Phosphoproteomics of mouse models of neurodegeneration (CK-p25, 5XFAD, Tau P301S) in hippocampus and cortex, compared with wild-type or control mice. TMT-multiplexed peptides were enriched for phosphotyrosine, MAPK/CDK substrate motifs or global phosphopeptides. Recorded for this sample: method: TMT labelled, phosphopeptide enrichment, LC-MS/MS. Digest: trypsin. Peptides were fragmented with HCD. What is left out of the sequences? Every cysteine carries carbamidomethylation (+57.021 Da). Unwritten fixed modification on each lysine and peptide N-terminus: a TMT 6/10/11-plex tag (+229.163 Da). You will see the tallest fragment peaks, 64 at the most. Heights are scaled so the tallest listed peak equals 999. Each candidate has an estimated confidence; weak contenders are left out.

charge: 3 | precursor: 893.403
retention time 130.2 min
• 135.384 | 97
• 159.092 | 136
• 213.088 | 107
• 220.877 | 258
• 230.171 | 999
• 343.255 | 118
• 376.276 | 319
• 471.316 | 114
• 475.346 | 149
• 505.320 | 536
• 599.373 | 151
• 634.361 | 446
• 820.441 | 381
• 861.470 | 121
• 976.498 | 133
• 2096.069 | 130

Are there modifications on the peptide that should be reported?
Yes, it carries phosphorylation on S9.

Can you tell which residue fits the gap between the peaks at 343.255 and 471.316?
The residue mass of glutamine (Q) is 128.059, which matches the gap of 128.061.

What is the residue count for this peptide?
18 residues long.

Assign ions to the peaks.
376.276	y1 +K
505.320	y2 +E
634.361	y3 +E
820.441	y4 +W
343.255	b1 +I
471.316	b2 +Q
599.373	b3 +Q
861.470	b5 +FD
976.498	b6 +D
159.092	immonium W
230.171	intact tag

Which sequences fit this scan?
IQQFDDGGS[Phospho]DEEDIWEEK
Estimated confidence: confident, 99%
Runners-up: nothing close

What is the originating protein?
Serine/threonine-protein phosphatase 6 regulatory subunit 3 (Ppp6r3, Q922D4), residues 580 to 597.